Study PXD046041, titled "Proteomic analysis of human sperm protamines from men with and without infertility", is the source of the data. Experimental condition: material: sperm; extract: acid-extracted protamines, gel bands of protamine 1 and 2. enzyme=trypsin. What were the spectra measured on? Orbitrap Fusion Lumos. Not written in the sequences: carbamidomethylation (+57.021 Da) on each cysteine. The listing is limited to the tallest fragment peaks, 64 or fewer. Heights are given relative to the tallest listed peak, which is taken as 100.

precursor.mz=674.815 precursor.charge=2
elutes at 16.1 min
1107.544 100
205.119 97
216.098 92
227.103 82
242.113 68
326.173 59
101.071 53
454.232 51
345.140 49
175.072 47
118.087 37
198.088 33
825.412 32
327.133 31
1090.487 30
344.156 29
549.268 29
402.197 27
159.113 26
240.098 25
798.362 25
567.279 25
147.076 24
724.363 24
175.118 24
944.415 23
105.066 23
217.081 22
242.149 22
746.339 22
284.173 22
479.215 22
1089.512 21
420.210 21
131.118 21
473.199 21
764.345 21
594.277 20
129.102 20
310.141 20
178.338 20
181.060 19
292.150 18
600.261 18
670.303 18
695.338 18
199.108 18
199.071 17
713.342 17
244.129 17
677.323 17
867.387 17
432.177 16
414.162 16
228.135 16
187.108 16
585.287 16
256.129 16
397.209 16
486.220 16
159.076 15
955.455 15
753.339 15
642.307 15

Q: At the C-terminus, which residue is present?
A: That is valine (V).

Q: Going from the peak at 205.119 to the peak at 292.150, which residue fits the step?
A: The distance between the peaks is 87.031, which fits the residue mass of serine (S), 87.032.

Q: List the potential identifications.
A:
#1 ASTPEVQSEQSSV: 99%

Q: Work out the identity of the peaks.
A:
  101.07 immonium Q
  118.09 y1
  159.08 b2
  187.11 y2-H2O
  205.12 y2
  242.11 b3-H2O
  292.15 y3
  326.17 internal PEV
  327.13 internal QSE-H2O
  345.14 internal QSE
  402.20 y4-H2O
  420.21 y4
  432.18 internal SEQS
  454.23 internal PEVQ
  473.20 internal QSEQ
  486.22 b5
  567.28 b6-H2O
  585.29 b6
  670.30 internal PEVQSE
  695.34 b7-H2O
  713.34 b7
  746.34 y7-H2O
  764.35 y7
  1089.51 y10

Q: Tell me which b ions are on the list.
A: b2, b5, b6 and b7.